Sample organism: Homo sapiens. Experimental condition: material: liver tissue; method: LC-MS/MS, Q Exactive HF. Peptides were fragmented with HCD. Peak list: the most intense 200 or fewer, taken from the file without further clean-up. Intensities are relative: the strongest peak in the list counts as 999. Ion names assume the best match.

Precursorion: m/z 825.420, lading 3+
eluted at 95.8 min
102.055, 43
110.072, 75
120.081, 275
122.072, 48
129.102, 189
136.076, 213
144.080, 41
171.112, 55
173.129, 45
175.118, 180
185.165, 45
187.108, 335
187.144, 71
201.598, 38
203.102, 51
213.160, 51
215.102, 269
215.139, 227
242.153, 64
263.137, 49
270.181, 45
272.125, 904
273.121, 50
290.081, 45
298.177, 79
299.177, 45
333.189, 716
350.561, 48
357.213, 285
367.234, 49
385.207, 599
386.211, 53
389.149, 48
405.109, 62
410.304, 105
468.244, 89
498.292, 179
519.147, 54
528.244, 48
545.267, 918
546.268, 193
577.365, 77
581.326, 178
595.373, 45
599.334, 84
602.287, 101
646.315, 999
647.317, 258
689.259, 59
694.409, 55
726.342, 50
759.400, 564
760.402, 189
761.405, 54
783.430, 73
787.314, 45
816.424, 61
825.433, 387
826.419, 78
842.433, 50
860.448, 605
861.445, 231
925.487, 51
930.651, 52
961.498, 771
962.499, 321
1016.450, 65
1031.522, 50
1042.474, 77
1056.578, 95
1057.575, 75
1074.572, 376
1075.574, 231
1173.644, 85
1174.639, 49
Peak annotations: imm(E) at 102.055, int. GL at 171.112, y1 at 175.118, int. VL-CO at 185.165, a2 at 187.108, int. IT-CO at 187.144, int. TT at 203.102, int. VL at 213.160, b2 at 215.102, int. IT at 215.139, int. VGL at 270.181, b3 at 272.125, int. C(cam)E at 290.081, y3 at 333.189, a4 at 357.213, b4 at 385.207, b4 iso1 at 386.211, int. C(cam)EV at 389.149, int. DC(cam)E at 405.109, b5 at 498.292, int. NDC(cam)E at 519.147, y5-NH3 at 528.244, y5 at 545.267, y5 iso1 at 546.268, b6-H2O at 581.326, b6 at 599.334, y6 at 646.315, y6 iso1 at 647.317, b7-H2O at 694.409, y7 at 759.400, y7 iso1 at 760.402, y7 iso2 at 761.405, y8-H2O at 842.433, y8 at 860.448, y8 iso1 at 861.445, y9 at 961.498, y9 iso1 at 962.499, y10-H2O at 1056.578, y10-H2O iso1 at 1057.575, y10 at 1074.572, y10 iso1 at 1075.574, y11 at 1173.644, y11 iso1 at 1174.639
Best candidate: N(deam)VGLITLANDC(cam)EVLTTLTPDTGR, 0.99
Calculated monoisotopic mass: 2473.2370 Da
Protein match: 26S proteasome non-ATPase regulatory subunit 4 (PSMD4, P55036)
Protein positions: 48-70
Taxon: Homo sapiens